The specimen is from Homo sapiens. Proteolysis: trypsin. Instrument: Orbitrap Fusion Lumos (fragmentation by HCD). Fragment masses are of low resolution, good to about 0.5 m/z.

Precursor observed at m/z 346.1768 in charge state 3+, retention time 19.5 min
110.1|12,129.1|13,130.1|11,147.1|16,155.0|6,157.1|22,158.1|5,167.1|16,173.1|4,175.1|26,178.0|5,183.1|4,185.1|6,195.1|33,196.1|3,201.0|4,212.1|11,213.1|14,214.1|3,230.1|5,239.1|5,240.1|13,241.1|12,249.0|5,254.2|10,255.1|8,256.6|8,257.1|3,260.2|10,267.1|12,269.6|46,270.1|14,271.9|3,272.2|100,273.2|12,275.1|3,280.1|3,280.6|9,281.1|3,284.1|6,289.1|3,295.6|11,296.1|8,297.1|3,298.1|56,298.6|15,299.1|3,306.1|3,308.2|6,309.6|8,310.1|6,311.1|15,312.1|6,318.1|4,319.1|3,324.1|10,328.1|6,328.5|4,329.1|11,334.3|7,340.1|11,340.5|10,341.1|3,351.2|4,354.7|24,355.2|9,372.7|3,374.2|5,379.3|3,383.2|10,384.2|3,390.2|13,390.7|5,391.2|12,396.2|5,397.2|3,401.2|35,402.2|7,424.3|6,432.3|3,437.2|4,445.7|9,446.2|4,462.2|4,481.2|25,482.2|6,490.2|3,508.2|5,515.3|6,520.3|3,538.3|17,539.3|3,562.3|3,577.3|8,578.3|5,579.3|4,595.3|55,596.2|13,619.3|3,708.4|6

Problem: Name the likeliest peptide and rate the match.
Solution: QEALGHEPR
Probability: 0.99

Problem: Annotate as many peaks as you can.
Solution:
- y2+, 272.2
- y5++, 298.1
- y5+, 595.3
- y4++, 269.6
- y3+, 401.2
- y1+, 175.1
- b5-H2O+, 481.2
- y6++, 354.7
- y1-H2O+, 157.1
- y4+, 538.3
- b3-H2O+, 311.1
- y5+ 13C, 596.2
- y7++, 390.2
- b2-H2O+, 240.1
- H immonium, 110.1
- b3+, 329.1
- b7++ or y3-H2O+, 383.2
- parent-H2O+++, 340.5
- y2-H2O+, 254.2
- y3+ 13C, 402.2
- y6+, 708.4
- a2+, 230.1
- y4+ 13C, 539.3